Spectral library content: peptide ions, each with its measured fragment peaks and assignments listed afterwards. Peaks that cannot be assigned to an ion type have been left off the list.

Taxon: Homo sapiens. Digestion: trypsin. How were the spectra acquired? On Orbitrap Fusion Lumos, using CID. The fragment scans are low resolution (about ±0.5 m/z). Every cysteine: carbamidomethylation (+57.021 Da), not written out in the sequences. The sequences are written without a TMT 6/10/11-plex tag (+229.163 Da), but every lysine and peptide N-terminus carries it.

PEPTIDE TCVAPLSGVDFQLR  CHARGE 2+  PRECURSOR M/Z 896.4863
331.2	8	b1
463.3	6	a2
491.2	25	b2
562.3	18	a3
563.3	80	y4
564.4	5	y4 isotope
590.3	42	b3
591.5	3	b3 isotope
633.3	6	a4
661.3	69	b4
662.3	4	b4 isotope
678.3	4	y5
758.4	4	b5
817.4	3	y7-NH3
834.5	8	y7
871.5	13	b6
887.7	28	precursor-H2O++
921.5	11	y8
958.6	10	b7
1034.6	7	y9
1114.7	13	b9
1131.8	100	y10
1184.6	3	y11-H2O
1202.8	48	y11
1211.6	2	b10-H2O
1229.9	75	b10
1301.8	12	y12
1302.6	3	y12 isotope
1376.7	6	b11
1461.8	17	y13
1462.8	3	y13 isotope
1504.7	6	b12
1618.1	8	b13
Chance of being right: 99%

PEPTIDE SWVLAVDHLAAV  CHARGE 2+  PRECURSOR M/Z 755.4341
510.3	3	y5
569.4	47	b8++
602.4	3	b3
625.9	59	b9++
661.5	100	b10++
697.0	92	b11++
715.4	3	b4
746.4	5	precursor-H2O++
786.5	4	b5
885.5	8	b6
886.7	1	b6 isotope
1000.8	19	b7
1137.8	3	b8
Chance of being right: 99%